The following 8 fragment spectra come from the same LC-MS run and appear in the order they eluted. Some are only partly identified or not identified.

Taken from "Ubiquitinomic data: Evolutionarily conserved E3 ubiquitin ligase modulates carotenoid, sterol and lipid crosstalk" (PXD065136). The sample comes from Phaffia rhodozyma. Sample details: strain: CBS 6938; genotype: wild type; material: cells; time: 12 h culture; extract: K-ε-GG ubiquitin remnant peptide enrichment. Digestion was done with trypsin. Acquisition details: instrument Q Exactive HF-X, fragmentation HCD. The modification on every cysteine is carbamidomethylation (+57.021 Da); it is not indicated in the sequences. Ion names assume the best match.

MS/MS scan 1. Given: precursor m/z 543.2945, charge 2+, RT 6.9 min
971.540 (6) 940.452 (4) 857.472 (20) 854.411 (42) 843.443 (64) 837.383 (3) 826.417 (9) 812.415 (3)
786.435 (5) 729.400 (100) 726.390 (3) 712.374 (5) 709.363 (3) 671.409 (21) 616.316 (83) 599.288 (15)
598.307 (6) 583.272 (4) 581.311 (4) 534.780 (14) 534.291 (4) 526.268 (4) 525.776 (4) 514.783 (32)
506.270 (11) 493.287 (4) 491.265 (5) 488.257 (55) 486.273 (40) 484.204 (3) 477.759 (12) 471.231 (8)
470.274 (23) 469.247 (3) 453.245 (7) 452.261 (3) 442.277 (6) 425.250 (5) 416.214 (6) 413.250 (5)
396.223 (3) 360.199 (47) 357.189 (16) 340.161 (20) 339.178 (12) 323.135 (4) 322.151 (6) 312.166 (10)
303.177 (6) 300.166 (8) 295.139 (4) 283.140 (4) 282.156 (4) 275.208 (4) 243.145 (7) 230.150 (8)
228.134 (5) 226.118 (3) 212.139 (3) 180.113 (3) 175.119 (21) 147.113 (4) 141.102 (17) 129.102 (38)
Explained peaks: 729.400 (y6), 616.316 (y5), 843.443 (y7), 488.257 (y4), 360.199 (y3), 470.274 (b3), 175.119 (y1), 340.161 (b2-NH3), 357.189 (b2), 599.288 (y5-NH3), 534.780 (parent-NH3++), 339.178 (b2-H2O), 826.417 (y7-NH3), 471.231 (y4-NH3), 453.245 (b3-NH3), 303.177 (y2), 442.277 (a3), 712.374 (y6-NH3), 228.134 (internal NI), 534.291 (parent-H2O++), 726.390 (b5), 452.261 (b3-H2O), 709.363 (b5-NH3)
Proposed peptide: K[GG]NIQQGQR (99%)

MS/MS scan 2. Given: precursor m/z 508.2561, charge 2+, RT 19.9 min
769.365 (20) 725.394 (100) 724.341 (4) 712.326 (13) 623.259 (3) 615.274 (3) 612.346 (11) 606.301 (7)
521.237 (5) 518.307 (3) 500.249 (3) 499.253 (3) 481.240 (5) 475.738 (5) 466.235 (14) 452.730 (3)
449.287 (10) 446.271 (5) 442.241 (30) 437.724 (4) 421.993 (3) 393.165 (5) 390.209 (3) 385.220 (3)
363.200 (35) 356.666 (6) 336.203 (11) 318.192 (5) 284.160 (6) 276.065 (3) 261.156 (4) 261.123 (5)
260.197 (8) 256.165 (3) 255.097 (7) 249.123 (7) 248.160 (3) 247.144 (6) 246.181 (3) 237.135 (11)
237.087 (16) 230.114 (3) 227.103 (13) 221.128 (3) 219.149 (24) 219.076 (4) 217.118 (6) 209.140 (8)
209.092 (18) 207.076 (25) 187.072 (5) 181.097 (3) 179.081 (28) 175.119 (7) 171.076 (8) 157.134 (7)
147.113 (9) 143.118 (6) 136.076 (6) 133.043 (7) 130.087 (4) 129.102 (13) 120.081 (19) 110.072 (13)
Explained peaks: 219.149 (a2), 769.365 (y5), 120.081 (Imm-F), 129.102 (y1-H2O), 147.113 (y1), 606.301 (y4), 133.043 (Imm-C(cam)), 247.144 (b2), 136.076 (Imm-Y), 446.271 (y3), 130.087 (y1-NH3), 499.253 (parent-H2O++)
Proposed peptide: FVYCGK[GG]K (75%)

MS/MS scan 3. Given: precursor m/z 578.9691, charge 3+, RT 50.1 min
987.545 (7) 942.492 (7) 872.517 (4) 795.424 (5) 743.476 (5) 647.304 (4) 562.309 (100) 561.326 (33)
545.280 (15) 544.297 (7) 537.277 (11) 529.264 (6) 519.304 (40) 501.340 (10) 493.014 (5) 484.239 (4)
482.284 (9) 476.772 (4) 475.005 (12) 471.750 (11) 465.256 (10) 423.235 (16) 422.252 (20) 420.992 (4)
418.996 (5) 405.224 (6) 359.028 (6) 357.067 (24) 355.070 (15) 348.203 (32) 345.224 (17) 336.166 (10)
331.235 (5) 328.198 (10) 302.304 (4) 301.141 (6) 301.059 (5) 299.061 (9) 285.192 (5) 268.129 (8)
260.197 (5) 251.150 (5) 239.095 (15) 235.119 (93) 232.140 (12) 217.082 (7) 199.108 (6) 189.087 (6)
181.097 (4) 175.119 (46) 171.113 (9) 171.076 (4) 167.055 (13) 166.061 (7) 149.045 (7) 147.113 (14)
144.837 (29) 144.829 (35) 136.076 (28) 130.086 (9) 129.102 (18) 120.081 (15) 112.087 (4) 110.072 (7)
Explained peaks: 136.076 (Imm-Y), 129.102 (y1-H2O), 147.113 (y1), 501.340 (y5), 171.113 (a2), 130.086 (y1-NH3), 268.129 (b3-H2O), 987.545 (y8), 199.108 (b2), 260.197 (y2), 743.476 (y6), 331.235 (y3), 484.239 (b5), 647.304 (b6), 872.517 (y7), 181.097 (b2-H2O)
Proposed peptide: PTSPTYTDEK[GG]GLALK (90%)

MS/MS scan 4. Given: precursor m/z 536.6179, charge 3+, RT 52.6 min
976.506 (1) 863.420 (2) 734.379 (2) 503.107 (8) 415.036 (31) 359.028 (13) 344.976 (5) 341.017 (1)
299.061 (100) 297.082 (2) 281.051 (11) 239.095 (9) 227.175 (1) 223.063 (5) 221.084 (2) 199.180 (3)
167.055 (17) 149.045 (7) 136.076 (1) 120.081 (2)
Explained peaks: 199.180 (a2), 734.379 (y5), 863.420 (y6), 976.506 (y7), 136.076 (Imm-Y), 227.175 (b2)
Proposed peptide: LLYNQLESEK[GG]TR (90%)

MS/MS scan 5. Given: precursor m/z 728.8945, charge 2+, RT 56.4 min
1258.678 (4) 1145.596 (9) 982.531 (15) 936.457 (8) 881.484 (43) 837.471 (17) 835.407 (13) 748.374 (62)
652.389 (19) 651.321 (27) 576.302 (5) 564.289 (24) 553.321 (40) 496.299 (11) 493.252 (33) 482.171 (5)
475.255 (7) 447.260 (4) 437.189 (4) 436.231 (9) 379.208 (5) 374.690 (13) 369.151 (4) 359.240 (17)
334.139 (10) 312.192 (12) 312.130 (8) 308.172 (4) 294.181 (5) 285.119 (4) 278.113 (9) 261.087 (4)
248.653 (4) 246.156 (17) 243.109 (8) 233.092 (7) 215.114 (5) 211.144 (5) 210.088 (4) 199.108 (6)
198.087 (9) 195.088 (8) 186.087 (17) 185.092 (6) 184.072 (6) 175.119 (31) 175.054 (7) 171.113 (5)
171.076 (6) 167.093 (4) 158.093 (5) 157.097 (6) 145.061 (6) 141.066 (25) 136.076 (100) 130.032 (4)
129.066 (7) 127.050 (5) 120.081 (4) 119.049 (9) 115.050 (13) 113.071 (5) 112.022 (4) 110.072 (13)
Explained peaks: 136.076 (Imm-Y), 881.484 (y9), 175.119 (y1), 982.531 (y10), 312.192 (b3), 1145.596 (y11), 475.255 (b4), 199.108 (b2), 171.113 (a2), 158.093 (y1-NH3), 294.181 (b3-H2O), 576.302 (b5), 447.260 (a4), 1258.678 (y12)
Proposed peptide: TPLYTPASAPPSVR (85%)

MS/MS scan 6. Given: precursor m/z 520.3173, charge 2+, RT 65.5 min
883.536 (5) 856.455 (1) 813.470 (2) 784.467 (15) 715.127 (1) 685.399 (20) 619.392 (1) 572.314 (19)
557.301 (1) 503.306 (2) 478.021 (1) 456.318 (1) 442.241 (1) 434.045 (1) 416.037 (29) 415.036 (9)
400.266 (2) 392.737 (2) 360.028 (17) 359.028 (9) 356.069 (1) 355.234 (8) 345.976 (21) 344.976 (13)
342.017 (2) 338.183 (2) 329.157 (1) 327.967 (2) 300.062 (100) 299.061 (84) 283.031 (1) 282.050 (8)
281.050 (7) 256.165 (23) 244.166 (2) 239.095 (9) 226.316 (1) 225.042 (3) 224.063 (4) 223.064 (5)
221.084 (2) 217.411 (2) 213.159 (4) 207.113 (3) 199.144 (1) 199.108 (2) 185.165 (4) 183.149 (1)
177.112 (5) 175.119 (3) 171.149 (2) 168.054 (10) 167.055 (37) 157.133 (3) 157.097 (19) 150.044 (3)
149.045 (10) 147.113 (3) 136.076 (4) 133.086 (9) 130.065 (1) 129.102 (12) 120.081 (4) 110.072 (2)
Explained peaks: 256.165 (b2), 685.399 (y6), 157.097 (b1), 572.314 (y5), 784.467 (y7), 129.102 (a1), 355.234 (b3), 883.536 (y8), 147.113 (y1), 400.266 (y3), 392.737 (y7++), 244.166 (y2), 329.157 (internal GDR), 442.241 (internal LGDR)
Proposed peptide: [Carbamyl]-IVVLGDRPK (85%)

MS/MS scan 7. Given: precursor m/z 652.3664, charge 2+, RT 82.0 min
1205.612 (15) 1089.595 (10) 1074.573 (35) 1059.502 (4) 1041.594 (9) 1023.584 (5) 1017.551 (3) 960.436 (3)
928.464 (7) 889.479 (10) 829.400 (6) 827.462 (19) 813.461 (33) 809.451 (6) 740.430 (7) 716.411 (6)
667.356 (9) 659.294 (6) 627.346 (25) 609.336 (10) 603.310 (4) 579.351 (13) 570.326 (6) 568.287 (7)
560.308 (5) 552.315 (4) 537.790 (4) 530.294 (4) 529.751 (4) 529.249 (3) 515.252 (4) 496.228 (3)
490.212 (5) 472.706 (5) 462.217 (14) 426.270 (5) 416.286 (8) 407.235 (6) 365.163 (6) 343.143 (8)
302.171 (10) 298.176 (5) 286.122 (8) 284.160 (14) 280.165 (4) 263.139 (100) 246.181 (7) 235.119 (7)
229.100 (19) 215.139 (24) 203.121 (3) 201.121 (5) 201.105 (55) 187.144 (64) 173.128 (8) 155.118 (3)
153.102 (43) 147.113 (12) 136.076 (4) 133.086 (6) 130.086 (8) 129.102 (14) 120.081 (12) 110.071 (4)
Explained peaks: 263.139 (y2), 187.144 (a2), 215.139 (b2), 284.160 (b3-H2O), 120.081 (Imm-F), 302.171 (b3), 889.479 (y9), 1089.595 (y11), 1041.594 (b11), 1023.584 (b11-H2O), 426.270 (internal KPTV), 560.308 (y5), 298.176 (internal PTV), 280.165 (internal PTV-H2O)
Proposed peptide: TISLGGSKPTVPF (60%)

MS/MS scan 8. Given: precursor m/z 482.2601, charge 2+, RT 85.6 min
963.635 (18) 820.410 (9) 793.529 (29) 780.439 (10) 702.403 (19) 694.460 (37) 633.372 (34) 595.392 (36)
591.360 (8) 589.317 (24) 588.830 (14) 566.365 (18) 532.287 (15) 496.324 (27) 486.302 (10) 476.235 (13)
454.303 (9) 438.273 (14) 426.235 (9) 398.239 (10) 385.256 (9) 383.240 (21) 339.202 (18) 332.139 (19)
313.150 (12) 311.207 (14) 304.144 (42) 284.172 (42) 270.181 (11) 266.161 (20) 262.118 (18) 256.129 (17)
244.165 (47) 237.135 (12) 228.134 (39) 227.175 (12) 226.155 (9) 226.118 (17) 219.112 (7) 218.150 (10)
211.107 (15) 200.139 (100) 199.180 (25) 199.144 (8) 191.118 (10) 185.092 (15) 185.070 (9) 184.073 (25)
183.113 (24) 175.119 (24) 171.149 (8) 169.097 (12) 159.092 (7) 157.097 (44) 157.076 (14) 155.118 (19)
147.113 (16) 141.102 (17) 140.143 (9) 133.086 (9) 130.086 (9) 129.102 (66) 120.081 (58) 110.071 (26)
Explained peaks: 200.139 (y2-H2O), 129.102 (y1-H2O), 120.081 (Imm-F), 589.317 (y5), 702.403 (y6), 262.118 (b2), 147.113 (y1), 476.235 (y4), 218.150 (y2), 130.086 (y1-NH3)
Proposed peptide: [Carbamyl]-AFLIEEAK (35%)